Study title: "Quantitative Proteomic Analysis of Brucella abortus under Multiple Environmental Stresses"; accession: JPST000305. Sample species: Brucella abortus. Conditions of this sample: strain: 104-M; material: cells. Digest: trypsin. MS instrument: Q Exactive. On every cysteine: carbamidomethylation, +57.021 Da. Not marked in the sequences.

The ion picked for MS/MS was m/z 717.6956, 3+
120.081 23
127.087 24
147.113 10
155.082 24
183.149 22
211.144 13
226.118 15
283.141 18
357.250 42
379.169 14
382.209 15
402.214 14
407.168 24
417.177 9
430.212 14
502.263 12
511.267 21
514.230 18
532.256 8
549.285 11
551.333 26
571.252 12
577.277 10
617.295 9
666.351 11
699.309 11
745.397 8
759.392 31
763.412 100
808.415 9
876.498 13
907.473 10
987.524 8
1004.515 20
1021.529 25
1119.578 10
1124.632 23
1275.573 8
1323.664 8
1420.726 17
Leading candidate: GPQFFGPPGFDQLPDGHPLK (prob. 99%)
Modified residues: none; Theoretical neutral mass: 2150.0585 Da; Explained intensity: 76%; Cleavages seen: 14 of 19; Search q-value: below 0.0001; Protein: Probable periplasmic serine endoprotease DegP-like (htrA, P0C114); Protein positions: 80-99; Protein's organism: Brucella abortus; Observed mass: 2150.065 Da
Fragment ions: 763.412 is y7; 357.250 is y3; 759.392 is y14²⁺; 551.333 is y5; 127.087 is a2; 407.168 is PDGH internal; 155.082 is b2; 120.081 is immonium F; 183.149 is LP-CO internal; 283.141 is b3; 514.230 is PPGFD internal; 1420.726 is y13; 382.209 is y7²⁺; 226.118 is PQ internal; 402.214 is a4; 430.212 is b4; 876.498 is y8; 211.144 is LP internal; 666.351 is y6; 549.285 is a5; 147.113 is y1; 1119.578 is y10; 577.277 is b5; 417.177 is PGFD internal; 1275.573 is b12; 1323.664 is y12; 745.397 is y7-H2O; 987.524 is y9-NH3